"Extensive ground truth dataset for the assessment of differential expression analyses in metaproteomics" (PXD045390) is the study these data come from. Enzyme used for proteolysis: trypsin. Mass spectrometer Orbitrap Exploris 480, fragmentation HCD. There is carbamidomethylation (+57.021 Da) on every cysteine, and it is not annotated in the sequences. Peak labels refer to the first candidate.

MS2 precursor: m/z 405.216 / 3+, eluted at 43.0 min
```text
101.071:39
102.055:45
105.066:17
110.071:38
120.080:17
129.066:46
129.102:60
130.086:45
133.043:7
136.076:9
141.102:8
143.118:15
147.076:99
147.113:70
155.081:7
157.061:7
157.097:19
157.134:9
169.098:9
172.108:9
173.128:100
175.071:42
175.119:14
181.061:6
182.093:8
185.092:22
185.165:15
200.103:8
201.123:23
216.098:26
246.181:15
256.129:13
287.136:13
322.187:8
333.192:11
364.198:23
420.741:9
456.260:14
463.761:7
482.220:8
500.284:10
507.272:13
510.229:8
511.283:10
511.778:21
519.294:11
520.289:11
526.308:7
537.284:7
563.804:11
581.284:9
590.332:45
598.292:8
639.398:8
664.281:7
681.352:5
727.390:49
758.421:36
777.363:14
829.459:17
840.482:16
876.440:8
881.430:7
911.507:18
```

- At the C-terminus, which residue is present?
  It is lysine (K).

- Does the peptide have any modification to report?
  The answer is no.

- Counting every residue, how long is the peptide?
  It contains 11 residues.

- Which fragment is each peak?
  147.113 [y1], 246.181 [y2], 519.294 [y4], 590.332 [y5], 727.390 [y6], 364.198 [y6 2+], 840.482 [y7], 420.741 [y7 2+], 911.507 [y8], 456.260 [y8 2+], 520.289 [y9 2+], 563.804 [y10 2+], 175.071 [b2], 129.102 [y1-H2O], 130.086 [y1-NH3], 511.778 [y9-NH3 2+], 157.061 [b2-H2O], 147.076 [a2], 172.108 [int QA-CO], 200.103 [int QA], 216.098 [int SQ], 287.136 [int SQA], 322.187 [int AIH], 482.220 [int IHAC], 101.071 [immonium Q], 110.071 [immonium H], 133.043 [immonium C(cam)]

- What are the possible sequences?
  1) SSQAIHACLVK, probability 99%